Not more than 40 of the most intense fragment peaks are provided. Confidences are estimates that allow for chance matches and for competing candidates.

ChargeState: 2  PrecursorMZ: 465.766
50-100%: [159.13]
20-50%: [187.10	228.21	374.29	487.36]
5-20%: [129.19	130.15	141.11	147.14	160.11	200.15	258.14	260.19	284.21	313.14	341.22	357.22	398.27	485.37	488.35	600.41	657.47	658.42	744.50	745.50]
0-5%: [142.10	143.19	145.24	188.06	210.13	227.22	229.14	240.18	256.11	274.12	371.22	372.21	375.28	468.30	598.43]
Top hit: DASGIINIK
Est. probability: 99%
Neutral mass: 929.517 Da
Labelled peaks: a2 at 159.13, b2 at 187.10, y4 at 487.36, y3 at 374.29, y7 at 744.50, y6 at 657.47, y1 at 147.14, y2 at 260.19, y3-NH3 at 357.22, y1-H2O at 129.19, y7 iso1 at 745.50, y4 iso1 at 488.35, b4-H2O at 313.14, y5 at 600.41, y6 iso1 at 658.42, b3-H2O at 256.11, y3 iso1 at 375.28, b3 at 274.12

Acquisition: The origin of the sample is Flavobacterium sp. 316. Sample details: strain: DSM2064 (UW101); treatment: phosphate deplete; dose: 50 µM KH2PO4; medium: Minimal A medium with glucose. Digestion was done with trypsin. Spectra were acquired on Orbitrap Fusion ETD. The fragment scans are low resolution (about ±0.5 m/z).